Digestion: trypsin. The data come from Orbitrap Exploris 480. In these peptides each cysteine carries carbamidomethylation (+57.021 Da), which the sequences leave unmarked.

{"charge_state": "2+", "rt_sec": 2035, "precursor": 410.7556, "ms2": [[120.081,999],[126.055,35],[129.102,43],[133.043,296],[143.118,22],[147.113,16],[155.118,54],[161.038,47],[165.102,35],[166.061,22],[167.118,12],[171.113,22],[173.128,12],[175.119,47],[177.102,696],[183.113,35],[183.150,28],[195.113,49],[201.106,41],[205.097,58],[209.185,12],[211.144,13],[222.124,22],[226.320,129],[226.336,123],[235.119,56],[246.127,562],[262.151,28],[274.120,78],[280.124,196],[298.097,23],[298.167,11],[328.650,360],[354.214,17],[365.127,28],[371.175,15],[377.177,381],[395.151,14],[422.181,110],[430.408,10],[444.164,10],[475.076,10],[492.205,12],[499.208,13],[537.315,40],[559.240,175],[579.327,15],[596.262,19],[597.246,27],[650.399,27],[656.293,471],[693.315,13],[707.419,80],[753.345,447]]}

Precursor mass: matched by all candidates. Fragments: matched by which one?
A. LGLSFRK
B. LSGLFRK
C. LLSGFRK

LGLSFRK (A). Matches (b and y ions) = 6 for A, 3 for B and 3 for C.

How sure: high
Identified fragments:
120.081	Imm-F
129.102	y1-H2O
143.118	a2
147.113	y1
171.113	b2
354.214	y6²⁺
537.315	y4
650.399	y5
707.419	y6
Looks chimeric with: GFCLPPHCSR, 3+, precursor 410.85. Ions: y1 175.119, b2 205.097, y2 262.151, b3 365.127, y3 422.181, y4 559.240, y5 656.293, y6 753.345